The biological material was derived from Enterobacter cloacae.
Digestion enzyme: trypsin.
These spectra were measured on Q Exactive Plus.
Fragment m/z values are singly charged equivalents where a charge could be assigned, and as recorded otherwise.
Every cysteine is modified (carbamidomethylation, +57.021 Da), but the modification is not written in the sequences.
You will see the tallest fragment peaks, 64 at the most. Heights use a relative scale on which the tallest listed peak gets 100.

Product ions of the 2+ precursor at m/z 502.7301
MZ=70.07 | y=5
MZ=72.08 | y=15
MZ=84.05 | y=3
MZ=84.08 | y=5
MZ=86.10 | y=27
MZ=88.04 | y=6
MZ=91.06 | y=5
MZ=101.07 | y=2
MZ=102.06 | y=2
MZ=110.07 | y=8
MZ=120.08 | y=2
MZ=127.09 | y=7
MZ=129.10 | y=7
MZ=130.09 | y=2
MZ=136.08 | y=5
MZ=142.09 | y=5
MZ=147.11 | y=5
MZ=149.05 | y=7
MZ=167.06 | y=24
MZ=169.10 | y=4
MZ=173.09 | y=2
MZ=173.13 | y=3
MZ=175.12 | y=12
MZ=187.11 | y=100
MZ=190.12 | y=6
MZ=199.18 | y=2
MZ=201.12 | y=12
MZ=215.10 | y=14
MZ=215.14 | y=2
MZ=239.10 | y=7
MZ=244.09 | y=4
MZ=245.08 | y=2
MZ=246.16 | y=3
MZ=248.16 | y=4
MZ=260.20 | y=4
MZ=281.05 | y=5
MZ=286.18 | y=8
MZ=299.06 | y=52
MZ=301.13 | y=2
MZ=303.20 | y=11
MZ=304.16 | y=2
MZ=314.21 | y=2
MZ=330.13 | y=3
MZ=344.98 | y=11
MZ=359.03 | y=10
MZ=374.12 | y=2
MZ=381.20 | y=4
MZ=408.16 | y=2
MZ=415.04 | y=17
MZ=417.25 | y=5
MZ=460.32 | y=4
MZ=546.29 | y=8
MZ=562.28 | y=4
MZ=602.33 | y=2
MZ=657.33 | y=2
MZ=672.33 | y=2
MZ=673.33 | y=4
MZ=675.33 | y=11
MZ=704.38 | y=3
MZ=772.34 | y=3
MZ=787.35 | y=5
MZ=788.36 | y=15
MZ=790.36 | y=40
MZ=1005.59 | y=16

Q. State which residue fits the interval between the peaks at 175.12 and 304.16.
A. A difference of 129.04 is observed; it matches glutamate (E), residue mass 129.04.

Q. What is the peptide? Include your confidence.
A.
- DVDEEIER (99%)

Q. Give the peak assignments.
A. [(187.11, "a2"), (790.36, "y6"), (86.10, "imm L/I"), (72.08, "imm V"), (215.10, "b2"), (175.12, "y1"), (675.33, "y5"), (546.29, "y4"), (88.04, "a1"), (417.25, "y3"), (84.05, "imm E-H2O"), (330.13, "b3"), (304.16, "y2"), (374.12, "int DEE"), (102.06, "imm E"), (245.08, "int DE"), (657.33, "y5-H2O")]